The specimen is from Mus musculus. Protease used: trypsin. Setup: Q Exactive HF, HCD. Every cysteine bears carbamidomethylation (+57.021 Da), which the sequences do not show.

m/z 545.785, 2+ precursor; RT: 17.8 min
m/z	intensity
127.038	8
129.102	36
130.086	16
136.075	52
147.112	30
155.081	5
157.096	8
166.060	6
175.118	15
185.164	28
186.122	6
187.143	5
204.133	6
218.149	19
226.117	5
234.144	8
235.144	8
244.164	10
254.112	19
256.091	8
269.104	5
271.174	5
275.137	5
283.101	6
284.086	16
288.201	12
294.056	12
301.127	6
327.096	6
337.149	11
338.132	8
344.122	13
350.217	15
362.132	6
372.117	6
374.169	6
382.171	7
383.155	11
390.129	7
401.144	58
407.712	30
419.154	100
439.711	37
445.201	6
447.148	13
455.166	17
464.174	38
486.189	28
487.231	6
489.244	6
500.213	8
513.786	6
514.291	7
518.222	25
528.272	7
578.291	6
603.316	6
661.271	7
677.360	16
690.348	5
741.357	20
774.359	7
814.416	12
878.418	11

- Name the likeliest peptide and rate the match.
  LVHYM(+15.99)NVAK (near certain)

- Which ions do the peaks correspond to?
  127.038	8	none
129.102	36	y1-H2O
130.086	16	y1-NH3
136.075	52	imm(Y)
147.112	30	y1
155.081	5	none
157.096	8	none
166.060	6	none
175.118	15	none
185.164	28	a2
186.122	6	none
187.143	5	none
204.133	6	none
218.149	19	y2
226.117	5	none
234.144	8	none
235.144	8	none
244.164	10	none
254.112	19	none
256.091	8	none
269.104	5	none
271.174	5	none
275.137	5	none
283.101	6	none
284.086	16	none
288.201	12	none
294.056	12	none
301.127	6	none
327.096	6	none
337.149	11	none
338.132	8	none
344.122	13	none
350.217	15	b3
362.132	6	none
372.117	6	none
374.169	6	none
382.171	7	none
383.155	11	none
390.129	7	none
401.144	58	none
407.712	30	y7-CH4SO^2+
419.154	100	none
439.711	37	y7^2+
445.201	6	none
447.148	13	none
455.166	17	none
464.174	38	none
486.189	28	none
487.231	6	none
489.244	6	y8^2+
500.213	8	none
513.786	6	p-CH4SO^2+
514.291	7	p-CH4SO^2+ 13C
518.222	25	none
528.272	7	none
578.291	6	y5
603.316	6	none
661.271	7	none
677.360	16	y6-CH4SO
690.348	5	none
741.357	20	y6
774.359	7	b6
814.416	12	y7-CH4SO
878.418	11	y7

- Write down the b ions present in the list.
  b3 and b6.

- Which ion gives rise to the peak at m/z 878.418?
  m/z 878.418 is assigned as y7, that is, the last 7 residues (HYMNVAK), charge 1+.

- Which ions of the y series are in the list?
  y1, y2, y5, y6, y7 and y8.

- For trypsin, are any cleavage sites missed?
  It has none.